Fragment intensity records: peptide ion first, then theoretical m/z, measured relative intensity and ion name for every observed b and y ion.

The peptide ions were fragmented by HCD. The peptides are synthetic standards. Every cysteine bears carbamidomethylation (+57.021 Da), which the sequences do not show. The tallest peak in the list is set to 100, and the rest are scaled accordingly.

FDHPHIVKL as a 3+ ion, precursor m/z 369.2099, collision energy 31
132.102 36 y(1)
260.197 100 y(2)
263.103 12 b(2)
305.208 13 y(5)++
317.640 11 b(5)++
353.734 17 y(6)++
359.265 34 y(3)
374.182 5 b(6)++
400.162 38 b(3)
422.264 7 y(7)++
472.349 16 y(4)
479.777 7 y(8)++
609.408 14 y(5)
634.273 43 b(5)
706.461 46 y(6)
747.357 17 b(6)
846.426 5 b(7)

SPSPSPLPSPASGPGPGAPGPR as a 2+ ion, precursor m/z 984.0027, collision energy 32
175.119 2 y(1)
185.092 17 b(2)
272.124 10 b(3)
272.172 1 y(2)
369.177 8 b(4)
426.246 14 y(4)
456.209 10 b(5)
553.262 1 b(6)
559.291 13 y(13)++
602.807 2 y(14)++
651.333 32 y(15)++
666.346 15 b(7)
707.875 4 y(16)++
708.379 3 y(8)
756.402 15 y(17)++
799.918 3 y(18)++
805.432 9 y(9)
848.444 21 y(19)++
850.430 3 b(9)
862.453 10 y(10)
891.960 4 y(20)++
940.487 3 y(21)++
949.485 8 y(11)
1020.522 3 y(12)
1117.575 28 y(13)
1204.607 8 y(14)
1301.660 100 y(15)
1414.744 5 y(16)
1511.797 22 y(17)
1541.759 1 b(18)
1598.828 5 y(18)
1695.881 3 y(19)
1782.913 4 y(20)

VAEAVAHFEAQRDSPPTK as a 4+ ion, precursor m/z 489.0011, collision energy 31
147.113 81 y(1)
171.113 78 b(2)
248.160 8 y(2)
300.155 19 b(3)
345.213 11 y(3)
371.193 11 b(4)
442.266 19 y(4)
471.569 28 y(12)+++
495.248 31 y(13)+++
500.265 22 y(9)++
528.271 28 y(14)+++
529.298 31 y(5)
551.950 69 y(15)+++
564.786 19 y(10)++
594.964 36 y(16)+++
618.643 69 y(17)+++
638.320 58 y(11)++
644.325 8 y(6)
706.849 100 y(12)++
742.368 92 y(13)++
791.902 28 y(14)++
827.421 42 y(15)++
1128.564 11 y(10)
1275.633 11 y(11)

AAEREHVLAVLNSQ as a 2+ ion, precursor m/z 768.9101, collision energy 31
147.076 20 y(1)
234.108 35 y(2)
348.151 13 y(3)
397.201 18 b(7)++
428.225 4 b(4)
453.743 31 b(8)++
461.235 12 y(4)
489.262 100 b(9)++
538.796 52 b(10)++
557.268 4 b(5)
560.304 7 y(5)
595.338 11 b(11)++
652.359 15 b(12)++
694.327 12 b(6)
695.875 12 b(13)++
793.395 23 b(7)
906.479 23 b(8)
977.516 26 b(9)
1076.585 37 b(10)
1189.669 23 b(11)
1303.712 10 b(12)

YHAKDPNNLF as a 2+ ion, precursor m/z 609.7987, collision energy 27
166.086 16 y(1)
279.170 15 y(2)
301.130 100 b(2)
372.167 20 b(3)
393.213 1 y(3)
413.696 26 b(7)++
470.717 48 b(8)++
500.262 4 b(4)
527.259 91 b(9)++
528.267 45 y(9)++
604.309 17 y(5)
615.289 19 b(5)
712.341 3 b(6)
719.336 7 y(6)
826.384 18 b(7)
847.431 16 y(7)
918.468 82 y(8)
940.427 25 b(8)
1053.511 7 b(9)
1055.527 2 y(9)

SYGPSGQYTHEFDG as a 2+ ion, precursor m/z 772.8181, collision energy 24
191.066 5 y(2)
251.103 16 b(2)
308.124 11 b(3)
338.135 5 y(3)
467.177 1 y(4)
492.209 2 b(5)
549.230 1 b(6)
604.236 12 y(5)
619.260 44 y(11)++
647.770 100 y(12)++
677.289 2 b(7)
677.789 8 b(12)++
705.284 8 y(6)
729.302 8 y(13)++
735.302 14 b(13)++
840.352 2 b(8)
868.347 11 y(7)
996.406 3 y(8)
1053.427 12 y(9)
1078.459 1 b(10)
1140.459 8 y(10)
1207.501 3 b(11)
1237.512 12 y(11)
1294.533 27 y(12)
1354.570 1 b(12)

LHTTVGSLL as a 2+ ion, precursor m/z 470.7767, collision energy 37
132.102 93 y(1)
245.186 16 y(2)
251.150 100 b(2)
352.198 34 b(3)
389.239 2 y(4)
414.235 22 y(8)++
453.246 19 b(4)
552.314 14 b(5)
609.336 15 b(6)
696.367 20 b(7)
827.462 8 y(8)

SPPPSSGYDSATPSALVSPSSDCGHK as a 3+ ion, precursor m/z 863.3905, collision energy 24
147.113 2 y(1)
185.092 31 b(2)
282.145 8 b(3)
284.172 2 y(2)
341.193 1 y(3)
444.187 25 y(8)++
466.230 2 b(5)
487.703 36 y(9)++
501.224 7 y(4)
537.238 12 y(10)++
553.262 2 b(6)
593.780 4 y(11)++
610.283 3 b(7)
616.251 3 y(5)
629.298 5 y(12)++
703.283 4 y(6)
721.341 38 y(14)++
771.865 4 y(15)++
773.346 3 b(8)
790.315 6 y(7)
850.899 2 y(17)++
887.368 82 y(8)
888.373 34 b(9)
974.400 100 y(9)
975.405 39 b(10)
1018.455 5 y(20)++
1046.443 12 b(11)
1073.468 44 y(10)
1105.487 3 y(22)++
1147.490 55 b(12)
1154.013 21 y(23)++
1186.552 13 y(11)
1202.540 77 y(24)++
1221.529 2 b(25)++
1257.589 3 y(12)
1331.575 4 b(14)
1344.621 2 y(13)
1402.612 22 b(15)
1441.674 10 y(14)
1515.696 11 b(16)
1614.765 5 b(17)
1701.797 3 b(18)

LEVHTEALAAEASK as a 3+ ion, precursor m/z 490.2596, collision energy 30
147.113 35 y(1)
234.145 23 y(2)
243.134 18 b(2)
288.653 5 y(6)++
305.182 24 y(3)
390.698 8 b(7)++
434.225 28 y(4)
479.261 5 b(4)
505.262 75 y(5)
518.277 24 b(10)++
564.288 25 y(11)++
576.299 100 y(6)
678.344 39 y(13)++
689.383 15 y(7)
709.352 24 b(6)
760.420 13 y(8)
780.389 90 b(7)
893.473 19 b(8)
964.510 5 b(9)
990.510 26 y(10)

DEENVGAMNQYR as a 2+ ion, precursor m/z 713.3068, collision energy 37
175.119 13 y(1)
245.077 40 b(2)
338.182 7 y(2)
374.119 13 b(3)
466.241 4 y(3)
488.162 7 b(4)
580.284 11 y(4)
587.231 4 b(5)
711.324 18 y(5)
782.361 14 y(6)
839.383 100 y(7)
938.451 17 y(8)
1052.494 13 y(9)
1181.537 4 y(10)

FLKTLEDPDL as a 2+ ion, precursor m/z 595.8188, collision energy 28
132.102 23 y(1)
247.129 12 y(2)
261.160 17 b(2)
344.182 97 y(3)
389.255 8 b(3)
424.232 10 b(7)++
459.209 32 y(4)
472.758 3 b(8)++
490.302 14 b(4)
530.271 10 b(9)++
603.386 15 b(5)
732.429 31 b(6)
802.383 4 y(7)
847.456 100 b(7)
930.478 49 y(8)
944.509 2 b(8)
1043.562 8 y(9)
1059.536 50 b(9)

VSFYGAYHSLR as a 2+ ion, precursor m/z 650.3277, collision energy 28
175.119 7 y(1)
187.108 14 b(2)
288.203 4 y(2)
334.176 14 b(3)
338.182 1 y(5)++
373.701 2 y(6)++
375.235 15 y(3)
402.212 14 y(7)++
483.743 41 y(8)++
497.239 3 b(4)
512.294 23 y(4)
554.261 2 b(5)
557.277 70 y(9)++
600.793 64 y(10)++
625.298 3 b(6)
675.357 29 y(5)
746.394 20 y(6)
788.361 1 b(7)
803.416 100 y(7)
925.420 4 b(8)
966.479 54 y(8)
1012.452 1 b(9)
1113.548 20 y(9)
1125.536 1 b(10)
1200.580 9 y(10)

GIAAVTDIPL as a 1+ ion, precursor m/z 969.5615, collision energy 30
171.113 18 b(2)
229.155 52 y(2)
242.150 59 b(3)
313.187 79 b(4)
412.255 81 b(5)
628.330 100 b(7)
741.414 38 b(8)